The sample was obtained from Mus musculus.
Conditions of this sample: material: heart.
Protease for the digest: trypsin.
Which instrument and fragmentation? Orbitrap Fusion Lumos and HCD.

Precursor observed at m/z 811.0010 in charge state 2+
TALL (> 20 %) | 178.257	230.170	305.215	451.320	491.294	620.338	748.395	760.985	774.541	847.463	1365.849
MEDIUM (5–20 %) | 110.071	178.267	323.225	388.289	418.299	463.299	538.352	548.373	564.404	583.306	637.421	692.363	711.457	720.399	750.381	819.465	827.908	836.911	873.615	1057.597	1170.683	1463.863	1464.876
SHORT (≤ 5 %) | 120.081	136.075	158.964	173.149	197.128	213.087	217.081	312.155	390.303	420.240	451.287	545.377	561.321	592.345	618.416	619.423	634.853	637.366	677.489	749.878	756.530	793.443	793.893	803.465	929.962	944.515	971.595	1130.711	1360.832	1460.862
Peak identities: y1 +K[TMTpro] = 451.320; y2 +I = 564.404; y3 +L = 677.489; y4 +P = 774.541; y5 +V = 873.615; y7 +EQ = 1130.711; b1 +[TMTpro]-W = 491.294; b2 +E = 620.338; b3 +Q = 748.395; b4 +V = 847.463; b5 +P = 944.515; b6 +L = 1057.597; b7 +I = 1170.683; y4-H2O = 756.530; a1 = 463.299; a2 = 592.345; a3 = 720.399; a4 = 819.465; internal VP = 197.128; whole tag = 305.215
Peptide: [TMTpro]-WEQVPLIK[TMTpro], near certain, 99%
Mods: a TMTpro tag on the N-terminus and a TMTpro tag on K8
Theoretical neutral mass: 1619.9896 Da
Precursor mass error: -1.3 ppm
Share of listed intensity explained: 57%
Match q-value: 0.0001
From protein: Thymidylate kinase (Dtymk, P97930)
Position in protein: 77-84
Organism: Mus musculus